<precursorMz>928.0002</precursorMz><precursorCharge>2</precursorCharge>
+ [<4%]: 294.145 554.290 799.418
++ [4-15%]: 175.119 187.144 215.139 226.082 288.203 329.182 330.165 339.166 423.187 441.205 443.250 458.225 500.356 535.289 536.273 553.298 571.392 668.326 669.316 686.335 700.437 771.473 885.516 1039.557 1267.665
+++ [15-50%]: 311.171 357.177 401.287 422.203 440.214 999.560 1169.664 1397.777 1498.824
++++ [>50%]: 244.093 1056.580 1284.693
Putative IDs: {"ENITLDLGNNAEAVILR": "confident, 99%"}
Formula: C79H135N23O28 | Theoretical neutral mass: 1853.9847 Da | Cleavages seen: 15 of 16 | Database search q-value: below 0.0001 | Protein: Transcription termination/antitermination protein NusA (nusA, A0A6L9JKR9) | Neutral mass: 1853.986 Da | Stretches of unproven order: E1-N2
Peak annotations: 175.12 = y1, 187.14 = int(IT-CO), 215.14 = int(IT), 226.08 = b2-H2O, 244.09 = b2, 288.20 = y2, 329.18 = a3, 330.17 = int(TLD), 339.17 = b3-H2O, 357.18 = b3, 401.29 = y3, 440.21 = b4-H2O, 443.25 = int(ITLD), 458.23 = b4, 500.36 = y4, 553.30 = b5-H2O, 571.39 = y5, 668.33 = b6-H2O, 669.32 = b6-NH3, 686.34 = b6, 700.44 = y6, 771.47 = y7, 799.42 = b7, 885.52 = y8, 999.56 = y9, 1039.56 = y10-NH3, 1056.58 = y10, 1169.66 = y11, 1267.67 = y12-NH3, 1284.69 = y12, 1397.78 = y13, 1498.82 = y14

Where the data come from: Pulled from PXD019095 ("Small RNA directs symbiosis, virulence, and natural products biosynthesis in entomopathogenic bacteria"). Sampled organism(s): Photorhabdus laumondii. enzyme=trypsin. Recorded on Q Exactive.